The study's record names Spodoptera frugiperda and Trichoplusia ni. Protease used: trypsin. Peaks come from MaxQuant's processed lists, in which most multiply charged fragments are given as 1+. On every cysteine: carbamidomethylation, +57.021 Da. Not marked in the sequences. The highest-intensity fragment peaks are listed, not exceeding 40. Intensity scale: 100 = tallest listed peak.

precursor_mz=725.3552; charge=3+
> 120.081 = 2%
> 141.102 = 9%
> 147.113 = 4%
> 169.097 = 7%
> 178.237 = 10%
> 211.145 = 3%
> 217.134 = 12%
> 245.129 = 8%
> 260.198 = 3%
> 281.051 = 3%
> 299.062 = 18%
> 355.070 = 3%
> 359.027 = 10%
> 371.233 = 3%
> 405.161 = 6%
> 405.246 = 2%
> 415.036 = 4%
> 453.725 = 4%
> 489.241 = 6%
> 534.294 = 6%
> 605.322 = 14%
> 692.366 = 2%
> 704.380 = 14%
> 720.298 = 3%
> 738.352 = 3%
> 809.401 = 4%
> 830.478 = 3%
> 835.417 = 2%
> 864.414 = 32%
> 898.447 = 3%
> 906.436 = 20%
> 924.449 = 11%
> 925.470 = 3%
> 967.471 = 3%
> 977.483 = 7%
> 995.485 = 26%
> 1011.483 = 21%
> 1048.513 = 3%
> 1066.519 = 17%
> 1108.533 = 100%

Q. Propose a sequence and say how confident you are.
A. APPPLESMTAAPFCVTDELK [99%]

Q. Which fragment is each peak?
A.
1108.533  y9+
864.414  y7+
995.485  b10+
1011.483  y8+
906.436  y16++
1066.519  b11+
704.380  y6+
605.322  b6+
217.134  int. PF-CO
924.449  b9+
141.102  a2+
245.129  int. PF
169.097  b2+
977.483  b10-H2O+
405.161  int. PFC
534.294  int. PPPLE
147.113  y1+
720.298  int. PFCVTD
260.198  y2+
211.145  int. PL
371.233  y3-H2O+
1048.513  b11-H2O+
692.366  b7+
120.081  immonium F